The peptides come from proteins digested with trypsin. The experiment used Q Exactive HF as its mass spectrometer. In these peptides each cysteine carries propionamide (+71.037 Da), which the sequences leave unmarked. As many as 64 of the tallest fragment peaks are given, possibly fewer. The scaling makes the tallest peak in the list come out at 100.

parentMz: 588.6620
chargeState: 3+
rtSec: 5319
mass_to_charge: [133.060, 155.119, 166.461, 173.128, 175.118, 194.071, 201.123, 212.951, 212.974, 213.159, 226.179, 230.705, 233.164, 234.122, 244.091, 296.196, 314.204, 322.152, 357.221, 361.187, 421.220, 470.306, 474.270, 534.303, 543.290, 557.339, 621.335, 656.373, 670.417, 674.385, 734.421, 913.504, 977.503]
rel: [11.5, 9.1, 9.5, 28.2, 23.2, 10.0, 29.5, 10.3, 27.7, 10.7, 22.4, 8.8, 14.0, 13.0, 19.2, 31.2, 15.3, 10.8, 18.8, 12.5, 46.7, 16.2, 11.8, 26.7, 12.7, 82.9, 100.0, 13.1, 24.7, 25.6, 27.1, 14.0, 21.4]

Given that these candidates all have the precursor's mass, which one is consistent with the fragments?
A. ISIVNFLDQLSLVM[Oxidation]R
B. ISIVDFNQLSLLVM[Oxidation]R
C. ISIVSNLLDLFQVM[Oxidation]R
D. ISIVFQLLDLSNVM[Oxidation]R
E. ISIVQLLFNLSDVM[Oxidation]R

ISIVNFLDQLSLVM[Oxidation]R, labeled A. The b and y ions that match come to 10 for A, 7 for B, 5 for C, 5 for D and 5 for E.

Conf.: 0.99
Peak annotations: y1 +R at 175.118 | y2 +M[Oxidation] at 322.152 | y3 +V at 421.220 | y4 +L at 534.303 | y5 +S at 621.335 | y6 +L at 734.421 | y8 +DQ at 977.503 | b2 +IS at 201.123 | b3 +I at 314.204 | b6 +VNF at 674.385 | y3-CH4SO at 357.221 | y4-CH4SO at 470.306 | y5-CH4SO at 557.339 | y6-CH4SO at 670.417 | y8-CH4SO at 913.504 | b3-H2O at 296.196 | b6-H2O at 656.373 | a2 at 173.128 | int(IV) at 213.159 | int(DQ) at 244.091 | int(VNF) at 361.187 | int(IVNF) at 474.270